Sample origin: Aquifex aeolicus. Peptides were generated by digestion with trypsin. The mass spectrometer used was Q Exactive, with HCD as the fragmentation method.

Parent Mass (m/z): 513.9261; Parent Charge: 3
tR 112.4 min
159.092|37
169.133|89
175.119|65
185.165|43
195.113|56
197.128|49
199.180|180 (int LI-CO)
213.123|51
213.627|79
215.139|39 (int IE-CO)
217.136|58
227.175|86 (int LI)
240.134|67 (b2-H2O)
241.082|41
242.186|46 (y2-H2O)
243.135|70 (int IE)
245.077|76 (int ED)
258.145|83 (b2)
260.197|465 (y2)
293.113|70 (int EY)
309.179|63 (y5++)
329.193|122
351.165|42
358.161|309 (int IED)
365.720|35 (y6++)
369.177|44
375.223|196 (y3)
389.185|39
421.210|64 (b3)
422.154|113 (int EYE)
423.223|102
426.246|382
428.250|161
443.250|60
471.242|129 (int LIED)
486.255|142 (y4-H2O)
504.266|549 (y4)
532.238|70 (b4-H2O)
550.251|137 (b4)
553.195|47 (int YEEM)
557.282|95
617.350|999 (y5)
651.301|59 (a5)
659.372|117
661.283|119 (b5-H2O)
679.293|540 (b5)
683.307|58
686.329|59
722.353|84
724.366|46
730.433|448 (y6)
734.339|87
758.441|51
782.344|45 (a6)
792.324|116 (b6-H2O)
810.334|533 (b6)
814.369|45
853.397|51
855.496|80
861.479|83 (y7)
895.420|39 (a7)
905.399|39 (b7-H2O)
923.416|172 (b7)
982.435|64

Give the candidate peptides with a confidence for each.
KEYEEMLIEDLK
Confidence: firm, 99%
Further peaks fit a co-eluting peptide: APMPPIDMEMPPGR (3+, m/z 513.58): y1 175.119, y3 329.193, y4 426.246, y6 686.329, b7 722.353, b8 853.397, b9 982.435